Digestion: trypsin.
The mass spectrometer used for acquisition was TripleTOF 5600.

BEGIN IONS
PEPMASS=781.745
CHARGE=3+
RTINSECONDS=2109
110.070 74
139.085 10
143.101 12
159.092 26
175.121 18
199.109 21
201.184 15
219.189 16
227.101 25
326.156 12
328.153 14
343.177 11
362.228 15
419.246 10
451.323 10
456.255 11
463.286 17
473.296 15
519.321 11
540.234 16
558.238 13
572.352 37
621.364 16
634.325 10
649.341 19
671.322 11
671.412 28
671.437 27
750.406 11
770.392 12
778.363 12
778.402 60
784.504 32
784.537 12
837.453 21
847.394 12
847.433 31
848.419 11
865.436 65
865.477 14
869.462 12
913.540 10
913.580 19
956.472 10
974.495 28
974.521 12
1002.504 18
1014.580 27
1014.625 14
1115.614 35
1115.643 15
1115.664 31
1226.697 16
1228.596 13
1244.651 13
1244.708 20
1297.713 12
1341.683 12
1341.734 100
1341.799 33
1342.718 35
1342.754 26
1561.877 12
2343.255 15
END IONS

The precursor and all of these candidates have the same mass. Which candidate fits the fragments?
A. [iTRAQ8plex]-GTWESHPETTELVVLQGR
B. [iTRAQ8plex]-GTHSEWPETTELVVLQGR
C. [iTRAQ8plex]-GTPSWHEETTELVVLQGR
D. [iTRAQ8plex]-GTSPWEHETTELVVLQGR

Choice A, [iTRAQ8plex]-GTWESHPETTELVVLQGR.

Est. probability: 99%
Fragment matches: 175.121 y_1 | 572.352 y_5 | 671.412 y_6 | 784.504 y_7 | 913.540 y_8 | 1014.580 y_9 | 1115.643 y_10 | 1244.708 y_11 | 1341.734 y_12 | 362.228 b_1 | 463.286 b_2 | 778.402 b_4 | 865.436 b_5 | 1002.504 b_6 | 1228.596 b_8 | 343.177 y_3-NH3 | 456.255 y_4-NH3 | 1226.697 y_11-H2O | 847.433 b_5-H2O | 621.364 a_3 | 750.406 a_4 | 974.495 a_6 | 199.109 int(PE-CO) | 227.101 int(PE) | 328.153 int(PET) | 558.238 int(PETTE) | 671.322 int(PETTEL) | 110.070 immonium H | 159.092 immonium W